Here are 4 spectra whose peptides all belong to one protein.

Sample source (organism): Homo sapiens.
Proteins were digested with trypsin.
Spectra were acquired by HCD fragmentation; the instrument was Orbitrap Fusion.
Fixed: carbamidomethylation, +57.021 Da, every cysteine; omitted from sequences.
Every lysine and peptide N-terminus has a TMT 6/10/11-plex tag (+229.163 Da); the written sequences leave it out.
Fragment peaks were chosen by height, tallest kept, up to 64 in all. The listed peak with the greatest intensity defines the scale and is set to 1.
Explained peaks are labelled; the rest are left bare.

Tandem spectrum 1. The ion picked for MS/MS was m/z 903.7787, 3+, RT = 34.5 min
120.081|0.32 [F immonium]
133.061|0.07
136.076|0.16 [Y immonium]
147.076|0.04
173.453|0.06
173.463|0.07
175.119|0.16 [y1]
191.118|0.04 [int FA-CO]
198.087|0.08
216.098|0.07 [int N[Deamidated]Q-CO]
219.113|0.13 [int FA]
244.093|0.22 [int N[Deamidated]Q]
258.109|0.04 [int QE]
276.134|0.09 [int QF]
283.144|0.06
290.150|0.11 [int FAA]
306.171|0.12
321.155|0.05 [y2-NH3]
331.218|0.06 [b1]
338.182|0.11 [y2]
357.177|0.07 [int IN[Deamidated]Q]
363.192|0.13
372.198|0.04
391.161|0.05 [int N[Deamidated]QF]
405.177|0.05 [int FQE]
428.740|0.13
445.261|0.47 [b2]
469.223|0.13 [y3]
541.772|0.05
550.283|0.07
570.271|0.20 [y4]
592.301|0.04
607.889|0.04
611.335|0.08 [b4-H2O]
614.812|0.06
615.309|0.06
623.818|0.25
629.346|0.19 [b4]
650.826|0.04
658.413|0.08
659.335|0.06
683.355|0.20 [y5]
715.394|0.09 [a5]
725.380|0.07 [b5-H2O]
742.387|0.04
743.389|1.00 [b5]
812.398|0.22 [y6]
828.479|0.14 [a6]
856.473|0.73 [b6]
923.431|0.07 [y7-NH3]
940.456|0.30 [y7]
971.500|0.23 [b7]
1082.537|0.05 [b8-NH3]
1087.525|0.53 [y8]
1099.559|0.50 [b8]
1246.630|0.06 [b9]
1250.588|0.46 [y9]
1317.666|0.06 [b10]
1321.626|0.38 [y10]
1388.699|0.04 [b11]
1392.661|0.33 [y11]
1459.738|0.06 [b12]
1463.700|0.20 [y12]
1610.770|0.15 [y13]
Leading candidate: TNPSNIN[Deamidated]QFAAAYFQELTMYR (almost certain, 98%)

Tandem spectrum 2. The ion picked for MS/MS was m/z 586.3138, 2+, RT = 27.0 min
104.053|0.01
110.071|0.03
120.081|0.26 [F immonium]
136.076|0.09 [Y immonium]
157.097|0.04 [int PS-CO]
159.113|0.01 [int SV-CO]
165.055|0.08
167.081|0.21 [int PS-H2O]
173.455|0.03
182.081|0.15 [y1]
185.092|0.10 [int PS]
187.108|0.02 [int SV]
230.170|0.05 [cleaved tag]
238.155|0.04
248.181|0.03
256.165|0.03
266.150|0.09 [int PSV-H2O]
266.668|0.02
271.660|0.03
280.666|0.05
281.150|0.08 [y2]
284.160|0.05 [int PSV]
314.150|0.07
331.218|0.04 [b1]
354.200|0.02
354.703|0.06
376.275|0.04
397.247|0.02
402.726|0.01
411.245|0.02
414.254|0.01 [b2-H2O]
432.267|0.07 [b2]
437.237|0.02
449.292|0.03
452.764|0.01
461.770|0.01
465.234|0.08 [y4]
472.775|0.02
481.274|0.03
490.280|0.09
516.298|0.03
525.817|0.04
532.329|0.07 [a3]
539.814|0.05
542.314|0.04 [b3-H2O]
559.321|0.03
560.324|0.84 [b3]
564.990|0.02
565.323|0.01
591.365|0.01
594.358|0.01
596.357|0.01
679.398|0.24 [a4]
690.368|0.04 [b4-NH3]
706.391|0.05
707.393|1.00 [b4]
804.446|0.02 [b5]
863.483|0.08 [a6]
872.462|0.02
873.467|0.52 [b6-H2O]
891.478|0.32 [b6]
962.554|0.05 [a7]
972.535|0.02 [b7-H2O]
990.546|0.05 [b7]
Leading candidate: TTQFPSVY (almost certain, 99%)

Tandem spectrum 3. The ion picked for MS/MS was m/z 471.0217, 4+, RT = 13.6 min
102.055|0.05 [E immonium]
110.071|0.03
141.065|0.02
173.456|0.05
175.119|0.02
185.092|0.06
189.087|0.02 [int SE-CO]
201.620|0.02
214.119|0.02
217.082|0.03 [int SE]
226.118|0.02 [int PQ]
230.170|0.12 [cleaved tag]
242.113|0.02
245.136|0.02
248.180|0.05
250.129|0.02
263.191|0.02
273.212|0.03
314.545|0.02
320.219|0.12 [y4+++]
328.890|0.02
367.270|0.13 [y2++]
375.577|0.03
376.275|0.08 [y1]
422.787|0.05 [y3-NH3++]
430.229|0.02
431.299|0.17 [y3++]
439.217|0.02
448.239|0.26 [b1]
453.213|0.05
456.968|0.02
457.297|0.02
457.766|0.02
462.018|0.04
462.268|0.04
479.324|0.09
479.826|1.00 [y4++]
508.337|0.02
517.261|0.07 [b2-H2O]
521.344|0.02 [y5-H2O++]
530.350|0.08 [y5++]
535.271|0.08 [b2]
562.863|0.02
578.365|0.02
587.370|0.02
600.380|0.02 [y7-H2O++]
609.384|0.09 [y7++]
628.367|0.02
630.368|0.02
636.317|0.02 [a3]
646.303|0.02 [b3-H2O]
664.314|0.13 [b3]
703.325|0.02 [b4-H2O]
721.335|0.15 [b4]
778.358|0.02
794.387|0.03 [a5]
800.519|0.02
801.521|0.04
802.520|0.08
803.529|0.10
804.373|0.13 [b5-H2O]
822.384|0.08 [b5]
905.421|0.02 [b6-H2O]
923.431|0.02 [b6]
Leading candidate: W[Dioxidation]SEGTTPQKK (highly likely, 90%)

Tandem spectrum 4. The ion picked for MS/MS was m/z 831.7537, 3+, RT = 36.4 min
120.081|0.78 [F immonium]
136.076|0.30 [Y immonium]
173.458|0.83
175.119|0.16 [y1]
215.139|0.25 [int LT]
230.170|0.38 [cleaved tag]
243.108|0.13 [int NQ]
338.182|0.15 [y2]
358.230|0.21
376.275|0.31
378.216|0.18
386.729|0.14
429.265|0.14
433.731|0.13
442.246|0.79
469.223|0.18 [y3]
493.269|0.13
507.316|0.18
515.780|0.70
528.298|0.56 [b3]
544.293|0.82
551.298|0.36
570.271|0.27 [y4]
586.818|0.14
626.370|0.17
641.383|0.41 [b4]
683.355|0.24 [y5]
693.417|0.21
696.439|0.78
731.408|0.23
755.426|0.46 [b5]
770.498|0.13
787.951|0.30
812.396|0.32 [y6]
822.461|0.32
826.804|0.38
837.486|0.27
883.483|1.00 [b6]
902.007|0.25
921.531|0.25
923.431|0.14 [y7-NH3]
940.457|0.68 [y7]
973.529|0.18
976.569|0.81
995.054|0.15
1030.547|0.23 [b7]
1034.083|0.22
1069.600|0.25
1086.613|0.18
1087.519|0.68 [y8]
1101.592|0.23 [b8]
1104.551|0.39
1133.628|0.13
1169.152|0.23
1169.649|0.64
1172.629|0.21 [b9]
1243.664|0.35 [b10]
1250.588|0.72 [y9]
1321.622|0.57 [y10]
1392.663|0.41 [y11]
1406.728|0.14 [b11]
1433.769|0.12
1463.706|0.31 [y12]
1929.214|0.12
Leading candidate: PSNINQFAAAYFQELTMYR (almost certain, 99%)

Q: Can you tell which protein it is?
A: Calcium-binding tyrosine phosphorylation-regulated protein (CABYR, O75952).

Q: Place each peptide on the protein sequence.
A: TNPSNINQFAAAYFQELTMYR (28-48), PSNINQFAAAYFQELTMYR (30-48), WSEGTTPQKK (70-79), TTQFPSVY (119-126).

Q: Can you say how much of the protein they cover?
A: 39 of 493 residues, which is 8%.